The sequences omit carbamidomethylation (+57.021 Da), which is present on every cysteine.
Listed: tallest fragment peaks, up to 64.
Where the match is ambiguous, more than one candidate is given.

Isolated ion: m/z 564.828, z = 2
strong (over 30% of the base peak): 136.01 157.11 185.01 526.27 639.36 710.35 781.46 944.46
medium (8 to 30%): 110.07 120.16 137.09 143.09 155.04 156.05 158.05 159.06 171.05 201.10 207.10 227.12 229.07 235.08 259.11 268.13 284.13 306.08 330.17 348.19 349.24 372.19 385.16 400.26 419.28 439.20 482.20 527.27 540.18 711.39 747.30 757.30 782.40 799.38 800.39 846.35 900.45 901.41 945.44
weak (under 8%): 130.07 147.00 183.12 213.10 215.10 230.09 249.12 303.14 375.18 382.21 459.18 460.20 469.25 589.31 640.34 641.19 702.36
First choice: AIYAALSGNLK(+8) - confident
Mods: a heavy SILAC label on K11 | Chemical formula: C45[13C]6H85N11[15N]2O15 | Calculated monoisotopic mass: 1127.6430 Da | Intensity explained: 56% | Backbone bonds with an ion: 9 of 10 | Source protein: Nuclear pore complex protein Nup107 (NUP107, P57740) | Position in protein: 426-436 | Measured neutral mass: 1127.641 Da | Residues the ladder does not order: A1-I2
Explained peaks: y1 +K(+8) at 155.04 | y2 +L at 268.13 | y3 +N at 382.21 | y4 +G at 439.20 | y5 +S at 526.27 | y6 +L at 639.36 | y7 +A at 710.35 | y8 +A at 781.46 | y9 +Y at 944.46 | b2 +AI at 185.01 | b3 +Y at 348.19 | b4 +A at 419.28 | b8 at 747.30 | b3-18 at 330.17 | a2 at 157.11 | imm. Y at 136.01 | y5 M+1 at 527.27 | y6 M+1 at 640.34 | y7 M+1 at 711.39 | y8 M+1 at 782.40 | y9 M+1 at 945.44

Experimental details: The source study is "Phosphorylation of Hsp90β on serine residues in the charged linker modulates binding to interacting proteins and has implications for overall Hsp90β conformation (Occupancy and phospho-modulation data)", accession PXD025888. The sample was obtained from Homo sapiens. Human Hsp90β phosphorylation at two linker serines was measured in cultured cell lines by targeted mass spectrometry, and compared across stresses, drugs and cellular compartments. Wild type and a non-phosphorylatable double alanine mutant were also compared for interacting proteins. Spectrometer: Orbitrap Fusion. MS2 resolution: low (0.5 m/z tolerance).